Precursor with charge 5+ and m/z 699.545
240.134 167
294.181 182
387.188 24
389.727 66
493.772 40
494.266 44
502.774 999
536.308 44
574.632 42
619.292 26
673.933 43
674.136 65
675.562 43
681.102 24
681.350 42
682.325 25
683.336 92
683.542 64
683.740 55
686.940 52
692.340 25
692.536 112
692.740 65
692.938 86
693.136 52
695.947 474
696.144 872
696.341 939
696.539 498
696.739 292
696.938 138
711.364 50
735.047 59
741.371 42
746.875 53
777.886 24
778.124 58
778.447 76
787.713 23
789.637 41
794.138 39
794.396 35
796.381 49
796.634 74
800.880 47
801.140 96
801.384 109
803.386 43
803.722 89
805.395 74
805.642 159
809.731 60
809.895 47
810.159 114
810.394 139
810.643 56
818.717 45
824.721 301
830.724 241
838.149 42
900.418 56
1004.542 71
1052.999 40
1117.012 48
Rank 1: EKEEEELM[Oxidation]EKPQKETKKDEDPENKIEFK - high
Modifications: oxidation on M8
Theoretical neutral mass: 3492.6818 Da
Matched intensity: 63%
Organism: Homo sapiens
Neutral mass: 3492.689 Da
Matched peaks: 502.774 [y8++], 696.341 [prec-NH3^5 M+1], 696.144 [prec-NH3^5], 696.539 [prec-NH3^5 M+2], 695.947 [prec-H2O^5], 696.739 [prec-NH3^5 M+3], 830.724 [b20+++], 294.181 [y2], 240.134 [b2-H2O], 778.447 [y6], 1004.542 [y8], 389.727 [y6++], 735.047 [y18+++], 711.364 [internal PENKIE], 494.266 [y8-NH3++], 536.308 [y4], 493.772 [y8-H2O++], 682.325 [y11++], 387.188 [b3]

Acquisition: Sample from Homo sapiens. Sample details: strain: HEK293T; material: cells. Digestion was done with trypsin. The experiment used HCD for fragmentation.